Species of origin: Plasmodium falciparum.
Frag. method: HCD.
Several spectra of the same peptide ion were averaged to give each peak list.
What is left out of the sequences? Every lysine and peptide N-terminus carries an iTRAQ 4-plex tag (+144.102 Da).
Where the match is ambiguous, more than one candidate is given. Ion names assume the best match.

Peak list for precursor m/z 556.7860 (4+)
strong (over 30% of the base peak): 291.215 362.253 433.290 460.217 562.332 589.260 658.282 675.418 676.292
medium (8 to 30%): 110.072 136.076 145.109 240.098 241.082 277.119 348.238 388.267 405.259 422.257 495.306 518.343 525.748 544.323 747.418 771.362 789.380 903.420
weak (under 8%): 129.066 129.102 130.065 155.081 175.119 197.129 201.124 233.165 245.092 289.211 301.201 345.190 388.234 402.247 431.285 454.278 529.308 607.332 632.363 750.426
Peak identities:
- y1, 291.215
- y2, 362.253
- y3, 433.290
- y4, 562.332
- y5, 675.418
- b2, 345.190
- b3, 460.217
- b4, 589.260
- b5, 676.292
- b6, 789.380
- b7, 903.420
- y4-H2O, 544.323
- b5-H2O, 658.282
- b6-H2O, 771.362
- internal SL, 201.124
- internal FE, 277.119
- intact tag, 145.109
Likeliest peptide: EADESLNFEEQILEAAK
Chance of being right: 99%
Molecular formula: C91[13C]6H154N22[15N]2O35; Calculated monoisotopic mass: 2223.1150 Da; Explained intensity: 70%; Bond coverage: 11 of 16; Order not fixed by the main ion series: E1-A2, F8-I12